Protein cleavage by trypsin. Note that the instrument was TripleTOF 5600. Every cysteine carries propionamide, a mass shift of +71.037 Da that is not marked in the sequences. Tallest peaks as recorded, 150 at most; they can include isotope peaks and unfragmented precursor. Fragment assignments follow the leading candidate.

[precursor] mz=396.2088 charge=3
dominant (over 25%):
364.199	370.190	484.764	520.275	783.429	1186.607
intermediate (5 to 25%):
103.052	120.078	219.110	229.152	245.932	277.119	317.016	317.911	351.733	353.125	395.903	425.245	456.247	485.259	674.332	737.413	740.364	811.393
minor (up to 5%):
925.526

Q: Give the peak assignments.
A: y2 +PI at 229.152, y6 at 783.429, y7++ +Q at 456.247, y8++ +G at 484.764, y9++ +A at 520.275, b2 +FA at 219.110, prec at 1186.607, imm. F at 120.078

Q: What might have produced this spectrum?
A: {"FAGQNFRHPI": "confident"}

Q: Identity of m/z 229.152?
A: The ion observed at m/z 229.152 is y2. It represents the last 2 residues (PI), charge 1+.

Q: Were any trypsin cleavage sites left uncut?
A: missed=1; after R7.